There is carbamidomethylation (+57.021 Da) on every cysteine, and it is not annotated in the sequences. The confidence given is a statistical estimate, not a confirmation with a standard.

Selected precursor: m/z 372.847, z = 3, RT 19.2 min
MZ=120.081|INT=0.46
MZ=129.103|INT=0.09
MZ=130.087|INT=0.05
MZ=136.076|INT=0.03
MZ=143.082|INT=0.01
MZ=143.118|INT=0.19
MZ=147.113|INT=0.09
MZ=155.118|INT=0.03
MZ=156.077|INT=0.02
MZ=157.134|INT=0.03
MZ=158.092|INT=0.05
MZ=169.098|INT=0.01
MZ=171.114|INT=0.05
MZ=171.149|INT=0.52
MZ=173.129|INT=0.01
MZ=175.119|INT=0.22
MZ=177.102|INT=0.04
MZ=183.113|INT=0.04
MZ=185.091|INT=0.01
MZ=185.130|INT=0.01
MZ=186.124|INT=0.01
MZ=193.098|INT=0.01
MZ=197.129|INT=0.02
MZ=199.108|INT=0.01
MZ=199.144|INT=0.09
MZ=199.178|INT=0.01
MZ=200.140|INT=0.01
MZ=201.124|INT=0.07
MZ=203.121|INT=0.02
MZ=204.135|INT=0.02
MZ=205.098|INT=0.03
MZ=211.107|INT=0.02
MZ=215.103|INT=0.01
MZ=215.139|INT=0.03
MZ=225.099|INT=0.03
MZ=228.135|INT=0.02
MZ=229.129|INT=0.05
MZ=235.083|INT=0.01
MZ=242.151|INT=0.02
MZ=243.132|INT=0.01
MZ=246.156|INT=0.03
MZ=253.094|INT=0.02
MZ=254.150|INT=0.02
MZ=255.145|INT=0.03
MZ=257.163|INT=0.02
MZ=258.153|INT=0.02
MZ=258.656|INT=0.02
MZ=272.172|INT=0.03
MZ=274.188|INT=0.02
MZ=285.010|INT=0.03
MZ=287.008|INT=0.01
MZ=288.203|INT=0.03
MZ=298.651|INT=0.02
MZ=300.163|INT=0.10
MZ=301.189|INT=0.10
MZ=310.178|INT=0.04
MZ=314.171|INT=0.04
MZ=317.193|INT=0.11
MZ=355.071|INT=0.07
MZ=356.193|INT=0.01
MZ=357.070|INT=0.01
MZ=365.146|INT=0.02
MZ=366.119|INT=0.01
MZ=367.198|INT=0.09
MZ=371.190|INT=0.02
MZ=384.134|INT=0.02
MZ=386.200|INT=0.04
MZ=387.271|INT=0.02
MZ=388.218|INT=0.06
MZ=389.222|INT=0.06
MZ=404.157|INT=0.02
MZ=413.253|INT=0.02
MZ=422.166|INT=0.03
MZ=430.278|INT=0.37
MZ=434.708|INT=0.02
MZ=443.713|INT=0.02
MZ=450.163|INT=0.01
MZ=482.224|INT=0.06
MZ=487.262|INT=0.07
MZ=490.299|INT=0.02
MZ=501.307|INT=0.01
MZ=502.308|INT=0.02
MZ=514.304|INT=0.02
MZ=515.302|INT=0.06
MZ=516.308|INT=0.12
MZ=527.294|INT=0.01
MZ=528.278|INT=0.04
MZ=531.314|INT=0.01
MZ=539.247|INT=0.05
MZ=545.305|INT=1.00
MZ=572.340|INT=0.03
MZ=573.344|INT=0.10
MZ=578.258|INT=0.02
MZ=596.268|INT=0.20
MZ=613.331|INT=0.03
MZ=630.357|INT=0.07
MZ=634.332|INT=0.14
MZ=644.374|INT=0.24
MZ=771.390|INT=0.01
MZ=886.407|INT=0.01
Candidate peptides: {"VMDHFTNPR": "99%"}
Modifications: none
Elemental formula: C48H73N15O14S
Calculated mass: 1115.5182 Da
Share of listed intensity explained: 17%
Backbone bonds with an ion: 6 of 8
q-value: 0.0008
Peak assignments:
175.119  y1
272.172  y2
487.262  y4
634.332  y5
771.390  y6
386.200  y6 2+
443.713  y7 2+
158.092  y1-NH3
255.145  y2-NH3
434.708  y7-H2O 2+
203.121  a2
120.081  Imm-F
Probably mixed in: GIAISPGK [z=2] - y1 147.113, b2 171.114, y2 204.135, b3 242.151, y3 301.189, y4 388.218, y5 501.307, y6 572.340

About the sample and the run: Source organism: Moorella thermoacetica ATCC 39073. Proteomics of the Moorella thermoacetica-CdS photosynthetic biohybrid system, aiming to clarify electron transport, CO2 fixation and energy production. Sample conditions: strain: ATCC 39073. The peptides result from digestion with trypsin. The spectra come from Orbitrap Fusion Lumos, and fragmentation was by HCD.